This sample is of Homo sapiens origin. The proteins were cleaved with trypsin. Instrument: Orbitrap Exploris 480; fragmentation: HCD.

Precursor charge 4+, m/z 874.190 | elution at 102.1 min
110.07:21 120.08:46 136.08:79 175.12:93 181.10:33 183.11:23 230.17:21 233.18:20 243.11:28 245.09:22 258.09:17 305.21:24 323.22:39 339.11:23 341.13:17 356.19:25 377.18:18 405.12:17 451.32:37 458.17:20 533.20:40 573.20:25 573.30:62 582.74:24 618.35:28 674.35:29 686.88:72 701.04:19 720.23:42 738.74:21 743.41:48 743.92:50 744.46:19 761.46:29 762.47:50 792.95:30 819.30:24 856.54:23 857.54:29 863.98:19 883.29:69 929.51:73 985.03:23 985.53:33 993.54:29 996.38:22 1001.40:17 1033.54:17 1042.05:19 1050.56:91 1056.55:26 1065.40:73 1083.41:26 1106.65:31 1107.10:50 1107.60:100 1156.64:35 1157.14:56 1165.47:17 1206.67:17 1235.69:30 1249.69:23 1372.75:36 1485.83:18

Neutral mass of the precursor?
3492.731 Da = 4 × (m/z − 1.00728).

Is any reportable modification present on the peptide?
Yes, it carries oxidation on M1, carbamidomethylation on C3, carbamidomethylation on C16 and a TMTpro tag on K21.

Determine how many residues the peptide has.
27 residues.

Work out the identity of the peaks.
175.12,y1
377.18,y3
573.30,y5
674.35,y6
1106.65,y7
1235.69,y8
618.35,y8++
1372.75,y9
686.88,y9++
1485.83,y10
743.41,y10++
792.95,y11++
929.51,y13++
993.54,y14++
1050.56,y15++
1107.10,y16++
1156.64,y17++
1249.69,y19++
245.09,b2
405.12,b3
720.23,b6
883.29,b7
996.38,b8
1083.41,b9
985.03,y14-NH3++
1042.05,y15-NH3++
181.10,b2-CH4SO
341.13,b3-CH4SO
819.30,b7-CH4SO
1065.40,b9-H2O
243.11,internal NQ
258.09,internal PC(+57.02)
356.19,internal LNQ
458.17,internal PC(+57.02)AE
573.20,internal PC(+57.02)AED
110.07,immonium H
136.08,immonium Y
305.21,intact tag
743.92,y10++ 13C
985.53,y14-NH3++ 13C
1107.60,y16++ 13C
1157.14,y17++ 13C

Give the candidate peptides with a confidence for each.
{"M(+15.99)PC(+57.02)AEDYLSVVLNQLC(+57.02)VLHEK(+304.21)TPVSDR": 0.90, "MP(+15.99)C(+57.02)AEDYLSVVLNQLC(+57.02)VLHEK(+304.21)TPVSDR": 0.10}
Same sequence; the site is what is uncertain.